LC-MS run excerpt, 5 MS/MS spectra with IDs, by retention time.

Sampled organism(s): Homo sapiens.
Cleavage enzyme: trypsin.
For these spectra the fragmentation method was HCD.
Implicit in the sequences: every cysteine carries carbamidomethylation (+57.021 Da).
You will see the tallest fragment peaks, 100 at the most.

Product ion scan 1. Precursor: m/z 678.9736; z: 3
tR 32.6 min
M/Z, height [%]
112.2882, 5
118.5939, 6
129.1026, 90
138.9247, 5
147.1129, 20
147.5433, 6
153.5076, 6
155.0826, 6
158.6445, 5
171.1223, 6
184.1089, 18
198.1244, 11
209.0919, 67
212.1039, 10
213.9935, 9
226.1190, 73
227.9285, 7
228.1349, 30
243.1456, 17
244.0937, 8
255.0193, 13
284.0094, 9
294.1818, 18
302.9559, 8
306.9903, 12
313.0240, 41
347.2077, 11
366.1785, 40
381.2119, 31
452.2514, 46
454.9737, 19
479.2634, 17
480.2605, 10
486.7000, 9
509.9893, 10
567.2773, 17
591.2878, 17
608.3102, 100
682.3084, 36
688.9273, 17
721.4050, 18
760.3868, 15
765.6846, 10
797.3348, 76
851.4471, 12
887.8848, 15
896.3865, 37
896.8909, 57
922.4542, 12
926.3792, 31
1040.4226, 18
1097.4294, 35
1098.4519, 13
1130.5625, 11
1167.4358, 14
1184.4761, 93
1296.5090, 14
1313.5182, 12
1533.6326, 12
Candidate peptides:
- NKPGPNIESGNEDDDASFK at M+1	highly likely, 90%
Identified fragments:
| m/z | ion |
|---|---|
| 608.3102 | b6 |
| 1184.4761 | y11 |
| 129.1026 | y1-H2O |
| 797.3348 | y7 |
| 226.1190 | b2-NH3 |
| 896.8909 | y17 2+ M+1 |
| 452.2514 | y4 |
| 366.1785 | internal-PGPN |
| 896.3865 | y17 2+ |
| 682.3084 | y6 |
| 1097.4294 | y10 |
| 381.2119 | y3 |
| 926.3792 | y8 |
| 228.1349 | internal-NI |
| 147.1129 | y1 |
| 721.4050 | b7 |
| 184.1089 | internal-PN-CO |
| 1040.4226 | y9 |
| 294.1818 | y2 |
| 479.2634 | internal-PGPNI |
| 591.2878 | b6-NH3 |
| 567.2773 | y5 |
| 243.1456 | b2 |
| 887.8848 | y17-NH3 2+ |
| 1167.4358 | y11-NH3 |
| 1296.5090 | y12-NH3 |
| 1313.5182 | y12 |
| 212.1039 | internal-PN |
| 244.0937 | internal-NE |
| 155.0826 | internal-PG |

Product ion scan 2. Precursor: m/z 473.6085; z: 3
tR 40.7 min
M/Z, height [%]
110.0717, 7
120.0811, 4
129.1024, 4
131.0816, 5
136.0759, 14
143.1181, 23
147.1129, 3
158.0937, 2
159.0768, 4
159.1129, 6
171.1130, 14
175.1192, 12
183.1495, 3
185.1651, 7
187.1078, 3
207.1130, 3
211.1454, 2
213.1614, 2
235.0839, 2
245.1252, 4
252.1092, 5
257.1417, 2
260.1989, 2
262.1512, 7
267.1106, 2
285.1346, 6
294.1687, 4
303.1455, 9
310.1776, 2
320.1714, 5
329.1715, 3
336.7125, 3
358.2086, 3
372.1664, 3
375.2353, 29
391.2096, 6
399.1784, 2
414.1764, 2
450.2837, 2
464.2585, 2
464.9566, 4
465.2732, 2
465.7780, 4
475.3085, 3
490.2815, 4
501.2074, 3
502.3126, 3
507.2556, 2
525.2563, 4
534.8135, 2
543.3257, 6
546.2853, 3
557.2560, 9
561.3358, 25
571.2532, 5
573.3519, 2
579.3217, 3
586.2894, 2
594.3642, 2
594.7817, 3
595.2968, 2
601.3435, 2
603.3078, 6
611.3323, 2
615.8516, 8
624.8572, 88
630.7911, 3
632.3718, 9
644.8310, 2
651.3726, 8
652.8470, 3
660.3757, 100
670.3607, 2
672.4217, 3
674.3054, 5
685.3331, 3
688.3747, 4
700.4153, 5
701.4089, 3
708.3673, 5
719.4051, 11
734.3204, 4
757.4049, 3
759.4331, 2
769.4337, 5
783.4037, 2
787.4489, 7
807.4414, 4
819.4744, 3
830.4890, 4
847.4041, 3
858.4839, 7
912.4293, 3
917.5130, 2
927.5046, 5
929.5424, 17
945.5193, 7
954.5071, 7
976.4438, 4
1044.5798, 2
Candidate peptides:
- VAYRPISASVLSR	almost certain, 99%
Identified fragments:
| m/z | ion |
|---|---|
| 660.3757 | y12 2+ |
| 624.8572 | y11 2+ |
| 375.2353 | y3 |
| 561.3358 | y5 |
| 143.1181 | a2 |
| 929.5424 | y9 |
| 171.1130 | b2 |
| 136.0759 | imm(Y) |
| 175.1192 | y1 |
| 719.4051 | y7 |
| 632.3718 | y6 |
| 651.3726 | y12-H2O 2+ |
| 615.8516 | y11-H2O 2+ |
| 787.4489 | b7 |
| 262.1512 | y2 |
| 945.5193 | b9 |
| 185.1651 | internal-VL-CO |
| 858.4839 | b8 |
| 391.2096 | internal-AYR |
| 543.3257 | y10 2+ |
| 159.1129 | internal-SV-CO |
| 769.4337 | b7-H2O |
| 320.1714 | internal-YR |
| 927.5046 | b9-H2O |
| 131.0816 | internal-SA-CO |
| 700.4153 | b6 |
| 159.0768 | internal-SA |
| 294.1687 | b5 2+ |
| 245.1252 | y2-NH3 |
| 830.4890 | a8 |
| 490.2815 | b4 |
| 672.4217 | a6 |
| 183.1495 | internal-PI-CO |
| 358.2086 | y3-NH3 |
| 187.1078 | internal-SV |
| 465.2732 | y9 2+ |
| 464.2585 | b9-H2O 2+ |
| 213.1614 | internal-VL |
| 1044.5798 | b10 |
| 158.0937 | y1-NH3 |
| 534.8135 | y10-NH3 2+ |
| 211.1454 | internal-PI |

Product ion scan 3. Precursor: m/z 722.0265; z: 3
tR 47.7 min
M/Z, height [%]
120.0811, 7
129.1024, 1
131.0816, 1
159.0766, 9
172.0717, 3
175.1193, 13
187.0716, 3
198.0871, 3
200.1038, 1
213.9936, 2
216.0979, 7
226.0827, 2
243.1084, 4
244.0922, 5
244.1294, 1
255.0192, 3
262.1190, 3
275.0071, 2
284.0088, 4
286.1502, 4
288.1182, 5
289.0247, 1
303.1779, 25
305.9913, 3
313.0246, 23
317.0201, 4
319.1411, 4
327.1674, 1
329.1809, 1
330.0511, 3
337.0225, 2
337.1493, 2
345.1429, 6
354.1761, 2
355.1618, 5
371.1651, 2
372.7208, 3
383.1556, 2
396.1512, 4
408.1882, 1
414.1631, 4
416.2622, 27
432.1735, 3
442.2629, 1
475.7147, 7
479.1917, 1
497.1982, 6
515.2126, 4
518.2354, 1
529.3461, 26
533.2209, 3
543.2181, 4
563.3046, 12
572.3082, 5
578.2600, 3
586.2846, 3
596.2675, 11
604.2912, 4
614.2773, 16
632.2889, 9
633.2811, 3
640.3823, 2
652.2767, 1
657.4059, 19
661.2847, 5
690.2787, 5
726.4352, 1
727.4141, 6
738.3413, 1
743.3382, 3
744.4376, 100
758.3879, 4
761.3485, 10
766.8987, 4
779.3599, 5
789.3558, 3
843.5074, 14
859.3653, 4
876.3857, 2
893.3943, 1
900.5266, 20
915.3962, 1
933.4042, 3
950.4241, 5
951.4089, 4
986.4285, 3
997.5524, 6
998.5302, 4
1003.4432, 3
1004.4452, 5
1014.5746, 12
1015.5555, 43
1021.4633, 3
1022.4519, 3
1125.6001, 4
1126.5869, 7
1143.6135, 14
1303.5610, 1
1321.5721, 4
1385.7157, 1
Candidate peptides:
- TGEGSTVFNGAQN[Deamidated]GVSQLIQR	almost certain, 98%
Identified fragments:
| m/z | ion |
|---|---|
| 744.4376 | y6 |
| 1015.5555 | y9 |
| 416.2622 | y3 |
| 529.3461 | y4 |
| 303.1779 | y2 |
| 900.5266 | y8 |
| 657.4059 | y5 |
| 614.2773 | b7-H2O |
| 843.5074 | y7 |
| 1143.6135 | y10 |
| 175.1193 | y1 |
| 563.3046 | y10-H2O 2+ |
| 761.3485 | b8-H2O |
| 632.2889 | b7 |
| 159.0766 | b2 |
| 1126.5869 | y10-NH3 |
| 216.0979 | internal-SQ |
| 120.0811 | imm(F) |
| 997.5524 | y9-H2O |
| 345.1429 | b4 |
| 727.4141 | y6-NH3 |
| 288.1182 | b3 |
| 950.4241 | b10 |
| 572.3082 | y10 2+ |
| 779.3599 | b8 |
| 244.0922 | internal-QN[Deamidated] |
| 998.5302 | y9-NH3 |
| 758.3879 | y14-NH3 2+ |
| 1125.6001 | y10-H2O |
| 319.1411 | internal-FNG |
| 1321.5721 | b14 |
| 243.1084 | internal-NGA |
| 286.1502 | y2-NH3 |
| 766.8987 | y14 2+ |
| 414.1631 | b5-H2O |
| 604.2912 | a7 |
| 515.2126 | b6-H2O |
| 187.0716 | internal-GE |
| 172.0717 | internal-NG |
| 533.2209 | b6 |
| 372.7208 | y6 2+ |
| 262.1190 | internal-FN |
| 1003.4432 | b11-H2O |
| 432.1735 | b5 |
| 1021.4633 | b11 |
| 198.0871 | internal-SQ-H2O |
| 933.4042 | b10-NH3 |
| 640.3823 | y5-NH3 |
| 371.1651 | internal-NGAQ |
| 200.1038 | internal-AQ |
| 1385.7157 | y13 |
| 244.1294 | internal-GVS |
| 893.3943 | b9 |
| 131.0816 | a2 |
| 329.1809 | internal-SQL |
| 1303.5610 | b14-H2O |

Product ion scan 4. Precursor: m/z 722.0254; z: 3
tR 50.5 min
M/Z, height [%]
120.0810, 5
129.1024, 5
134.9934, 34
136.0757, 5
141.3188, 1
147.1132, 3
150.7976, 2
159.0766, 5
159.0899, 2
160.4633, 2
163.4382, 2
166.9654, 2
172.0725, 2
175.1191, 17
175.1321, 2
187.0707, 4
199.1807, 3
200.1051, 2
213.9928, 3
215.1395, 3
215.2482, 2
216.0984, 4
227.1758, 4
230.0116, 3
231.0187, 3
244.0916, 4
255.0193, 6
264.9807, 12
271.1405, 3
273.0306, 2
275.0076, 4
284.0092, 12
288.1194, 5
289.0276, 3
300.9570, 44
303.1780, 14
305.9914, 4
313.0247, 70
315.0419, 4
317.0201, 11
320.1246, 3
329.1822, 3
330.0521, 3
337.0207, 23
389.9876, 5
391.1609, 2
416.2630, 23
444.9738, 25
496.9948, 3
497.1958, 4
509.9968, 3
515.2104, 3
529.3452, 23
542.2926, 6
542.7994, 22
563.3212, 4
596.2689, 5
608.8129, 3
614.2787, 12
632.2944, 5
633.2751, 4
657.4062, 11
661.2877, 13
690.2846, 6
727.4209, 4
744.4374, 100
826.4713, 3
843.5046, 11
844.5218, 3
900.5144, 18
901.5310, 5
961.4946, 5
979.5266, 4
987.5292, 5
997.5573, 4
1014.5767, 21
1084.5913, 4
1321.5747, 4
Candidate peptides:
- TGEGSTVFN[Deamidated]GAQNGVSQLIQR	highly likely, 90%
- TGEGSTVFNGAQ[Deamidated]NGVSQLIQR	less likely, 10%
Too few site-determining ions to place the modification firmly.
Identified fragments (first sequence):
| m/z | ion |
|---|---|
| 744.4374 | y6 |
| 416.2630 | y3 |
| 529.3452 | y4 |
| 1014.5767 | y9 |
| 175.1191 | y1 |
| 303.1780 | y2 |
| 614.2787 | b7-H2O |
| 657.4062 | y5 |
| 843.5046 | y7 |
| 632.2944 | b7 |
| 159.0766 | b2 |
| 288.1194 | b3 |
| 120.0810 | imm(F) |
| 1321.5747 | b14 |
| 244.0916 | internal-GEG |
| 826.4713 | y7-NH3 |
| 515.2104 | b6-H2O |
| 320.1246 | internal-FN[Deamidated]G |
| 271.1405 | internal-NGV |
| 329.1822 | internal-SQL |
| 391.1609 | internal-FN[Deamidated]GA |

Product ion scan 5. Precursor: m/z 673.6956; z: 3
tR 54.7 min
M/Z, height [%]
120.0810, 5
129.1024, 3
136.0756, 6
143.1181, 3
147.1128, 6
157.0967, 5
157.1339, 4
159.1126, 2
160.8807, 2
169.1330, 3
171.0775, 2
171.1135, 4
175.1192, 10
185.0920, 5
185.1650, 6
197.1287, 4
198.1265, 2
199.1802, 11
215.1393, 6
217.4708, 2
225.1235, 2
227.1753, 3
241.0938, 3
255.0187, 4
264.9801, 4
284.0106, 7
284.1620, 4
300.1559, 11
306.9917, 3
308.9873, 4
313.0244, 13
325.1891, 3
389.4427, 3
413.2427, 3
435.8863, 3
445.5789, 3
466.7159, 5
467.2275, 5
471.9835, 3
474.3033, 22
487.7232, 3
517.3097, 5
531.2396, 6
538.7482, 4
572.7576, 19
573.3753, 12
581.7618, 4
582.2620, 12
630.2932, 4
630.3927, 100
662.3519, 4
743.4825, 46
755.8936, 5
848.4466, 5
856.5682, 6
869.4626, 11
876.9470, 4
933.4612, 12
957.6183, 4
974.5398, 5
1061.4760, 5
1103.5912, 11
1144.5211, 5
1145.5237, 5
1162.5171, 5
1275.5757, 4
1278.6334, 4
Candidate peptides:
- SPVYSHFNETLLGVSVIR at M+1	highly likely, 90%
Identified fragments:
| m/z | ion |
|---|---|
| 630.3927 | y6 |
| 743.4825 | y7 |
| 474.3033 | y4 |
| 572.7576 | b10-H2O 2+ |
| 573.3753 | y5 |
| 582.2620 | b10 2+ M+1 |
| 199.1802 | internal-LL-CO |
| 175.1192 | y1 |
| 136.0756 | imm(Y) |
| 531.2396 | b9 2+ |
| 856.5682 | y8 |
| 215.1393 | internal-TL |
| 1162.5171 | b10 |
| 157.0967 | a2 |
| 1145.5237 | b10-H2O M+1 |
| 185.0920 | b2 |
| 1061.4760 | b9 |
| 1144.5211 | b10-H2O |
| 120.0810 | imm(F) |
| 466.7159 | b8 2+ |
| 284.1620 | b3 |
| 957.6183 | y9 |
| 581.7618 | b10 2+ |
| 171.1135 | internal-LG |
| 197.1287 | internal-PV |
| 227.1753 | internal-LL |
| 143.1181 | internal-LG-CO |
| 169.1330 | internal-PV-CO |